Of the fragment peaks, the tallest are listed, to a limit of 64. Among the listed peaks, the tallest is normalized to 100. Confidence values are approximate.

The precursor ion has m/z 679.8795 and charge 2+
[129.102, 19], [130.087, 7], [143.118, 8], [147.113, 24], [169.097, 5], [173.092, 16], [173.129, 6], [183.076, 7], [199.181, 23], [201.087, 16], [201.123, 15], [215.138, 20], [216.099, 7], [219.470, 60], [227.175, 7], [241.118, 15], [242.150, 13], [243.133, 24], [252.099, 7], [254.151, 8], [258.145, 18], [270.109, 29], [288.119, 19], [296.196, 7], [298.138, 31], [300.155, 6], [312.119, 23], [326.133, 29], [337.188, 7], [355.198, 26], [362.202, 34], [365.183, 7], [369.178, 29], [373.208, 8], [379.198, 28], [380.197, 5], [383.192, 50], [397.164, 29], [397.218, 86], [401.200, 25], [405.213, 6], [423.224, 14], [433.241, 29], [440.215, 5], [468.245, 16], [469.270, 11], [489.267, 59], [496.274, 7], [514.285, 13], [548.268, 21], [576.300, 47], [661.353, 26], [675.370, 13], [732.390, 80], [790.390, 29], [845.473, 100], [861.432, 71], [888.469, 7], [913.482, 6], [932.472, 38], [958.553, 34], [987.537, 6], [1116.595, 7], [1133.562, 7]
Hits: {"EASLILGVSPSASK": "99%"}
Modifications: none
Elemental formula: C59H103N15O21
Precursor error: -0.6 ppm
Cleavages seen: 9 of 13
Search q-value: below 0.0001
Species: Drosophila melanogaster
Stretches of unproven order: E1-A2, P10-S13
Fragment matches: y(1) +K = 147.113, y(5) = 489.267, y(6) +S = 576.300, y(7) +V = 675.370, y(8) +G = 732.390, y(9) +L = 845.473, y(10) +I = 958.553, b(2) +EA = 201.087, b(3) +S = 288.119, b(4) +L = 401.200, b(5) +I = 514.285, y(1)-H2O = 129.102, y(1)-NH3 = 130.087, b(2)-H2O = 183.076, b(3)-H2O = 270.109, b(4)-H2O = 383.192, b(5)-H2O = 496.274, a(2) = 173.092, a(4) = 373.208

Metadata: The sample derives from Drosophila melanogaster. Recorded for this sample: material: flight muscle. Protein cleavage by trypsin. The measurements used Q Exactive HF as the mass spectrometer and HCD for fragmentation.